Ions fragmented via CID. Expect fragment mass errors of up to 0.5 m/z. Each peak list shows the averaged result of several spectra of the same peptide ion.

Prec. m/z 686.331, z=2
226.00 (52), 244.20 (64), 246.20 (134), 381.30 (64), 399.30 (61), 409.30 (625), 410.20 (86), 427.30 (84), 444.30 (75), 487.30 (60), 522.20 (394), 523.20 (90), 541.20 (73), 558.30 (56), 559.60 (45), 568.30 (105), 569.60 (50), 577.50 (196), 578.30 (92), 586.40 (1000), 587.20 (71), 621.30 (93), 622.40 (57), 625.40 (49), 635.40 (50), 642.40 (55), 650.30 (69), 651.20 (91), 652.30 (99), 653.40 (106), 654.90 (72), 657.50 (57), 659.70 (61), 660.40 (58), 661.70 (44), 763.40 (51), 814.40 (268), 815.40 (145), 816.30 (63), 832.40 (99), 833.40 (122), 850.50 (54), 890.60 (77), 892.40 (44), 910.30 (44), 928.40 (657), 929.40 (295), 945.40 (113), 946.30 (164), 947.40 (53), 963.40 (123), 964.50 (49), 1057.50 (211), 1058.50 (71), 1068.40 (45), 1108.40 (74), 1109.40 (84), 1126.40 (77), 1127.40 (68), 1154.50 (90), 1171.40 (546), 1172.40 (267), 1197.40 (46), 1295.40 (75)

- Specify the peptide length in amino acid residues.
  Its length is 11 residues.

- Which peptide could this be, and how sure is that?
  SINENEYLYAR - 0.99

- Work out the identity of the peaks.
  - 586.40: y9²⁺
- 928.40: y7
- 409.30: y3
- 1171.40: y9
- 522.20: y4
- 929.40: y7 isotope
- 814.40: y6
- 1172.40: y9 isotope
- 1057.50: y8
- 946.30: b8-NH3
- 815.40: y6 isotope
- 246.20: y2
- 963.40: b8
- 833.40: b7-NH3
- 945.40: b8-H2O
- 832.40: b7-H2O
- 1154.50: y9-NH3
- 523.20: y4 isotope
- 410.20: y3 isotope
- 1109.40: b9-NH3
- 427.30: b4-NH3
- 1126.40: b9
- 444.30: b4
- 1108.40: b9-H2O
- 541.20: b5-NH3
- 1058.50: y8 isotope
- 1127.40: b9 isotope
- 558.30: b5
- 947.40: b8-NH3 isotope
- 964.50: b8 isotope
- 1197.40: b10